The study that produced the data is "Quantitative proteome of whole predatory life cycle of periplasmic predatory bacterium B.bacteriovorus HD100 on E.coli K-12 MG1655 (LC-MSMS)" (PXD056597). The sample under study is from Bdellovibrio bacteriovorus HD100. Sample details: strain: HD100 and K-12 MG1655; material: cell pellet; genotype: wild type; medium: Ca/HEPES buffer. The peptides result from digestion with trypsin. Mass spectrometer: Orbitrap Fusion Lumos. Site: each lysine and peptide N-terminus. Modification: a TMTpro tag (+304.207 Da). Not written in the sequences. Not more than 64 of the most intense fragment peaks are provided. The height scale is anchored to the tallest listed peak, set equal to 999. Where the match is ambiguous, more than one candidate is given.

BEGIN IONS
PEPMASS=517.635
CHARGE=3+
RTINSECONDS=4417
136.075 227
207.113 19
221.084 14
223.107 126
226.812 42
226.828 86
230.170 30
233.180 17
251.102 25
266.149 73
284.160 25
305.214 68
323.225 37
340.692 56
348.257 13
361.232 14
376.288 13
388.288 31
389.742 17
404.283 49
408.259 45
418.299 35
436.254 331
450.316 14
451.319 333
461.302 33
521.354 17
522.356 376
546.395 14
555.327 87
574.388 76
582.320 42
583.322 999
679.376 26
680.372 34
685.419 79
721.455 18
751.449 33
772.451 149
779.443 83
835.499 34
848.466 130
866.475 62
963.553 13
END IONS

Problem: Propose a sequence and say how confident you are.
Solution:
* MFPVSYAK (secure)

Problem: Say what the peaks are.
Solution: 451.319 y1, 522.356 y2, 685.419 y3, 772.451 y4, 436.254 b1, 583.322 b2, 680.372 b3, 779.443 b4, 866.475 b5, 848.466 b5-H2O, 408.259 a1, 555.327 a2, 751.449 a4, 223.107 internal-SY-CO, 251.102 internal-SY, 266.149 internal-PVS-H2O, 284.160 internal-PVS, 136.075 imm Y, 305.214 whole tag

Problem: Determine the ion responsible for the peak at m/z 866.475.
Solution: The peak at m/z 866.475 is the ion b5, which here means the first 5 residues (MFPVS), charge 1+.